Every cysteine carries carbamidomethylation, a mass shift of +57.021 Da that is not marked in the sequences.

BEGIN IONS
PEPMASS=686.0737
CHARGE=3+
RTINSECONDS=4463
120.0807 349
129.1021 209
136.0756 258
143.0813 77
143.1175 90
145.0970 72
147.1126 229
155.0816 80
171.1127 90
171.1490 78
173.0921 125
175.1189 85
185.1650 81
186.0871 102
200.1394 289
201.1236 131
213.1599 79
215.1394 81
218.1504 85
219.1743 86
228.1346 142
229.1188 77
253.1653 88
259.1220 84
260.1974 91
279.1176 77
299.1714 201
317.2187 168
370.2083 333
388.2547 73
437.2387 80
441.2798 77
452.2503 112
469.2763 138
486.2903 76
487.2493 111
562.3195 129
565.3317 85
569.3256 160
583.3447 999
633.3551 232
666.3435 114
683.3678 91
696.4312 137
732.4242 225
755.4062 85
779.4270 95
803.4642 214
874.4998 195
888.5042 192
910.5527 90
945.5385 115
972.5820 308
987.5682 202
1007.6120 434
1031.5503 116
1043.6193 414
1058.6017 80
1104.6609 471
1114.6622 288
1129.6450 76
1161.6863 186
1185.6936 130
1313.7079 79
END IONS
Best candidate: NLGAEVVLVGPPTLLPPEIK
Estimated probability: 0.99
Chemical formula: C96H162N22O27 | Calculated mass: 2055.1980 Da | Error: +0.6 ppm | Backbone bonds with an ion: 11 of 19 | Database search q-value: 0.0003 | Residues the ladder does not order: N1-L2, G3-V7, L8-V9, T13-L14, P17-E18
Assignments: 583.34 y5, 1104.66 y10, 1007.61 y9, 200.14 a2, 147.11 y1, 129.10 y1-H2O, 1161.69 y11, 228.13 b2, 696.43 y6, 666.34 b7-NH3, 779.43 b8-NH3, 260.20 y2, 683.37 b7, 910.55 y8, 565.33 y5-H2O, 437.24 int(LPPE), 486.29 y4

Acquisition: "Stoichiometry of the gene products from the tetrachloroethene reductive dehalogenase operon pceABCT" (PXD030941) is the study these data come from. The sample was digested using trypsin. Acquisition instrument: Orbitrap Exploris 480.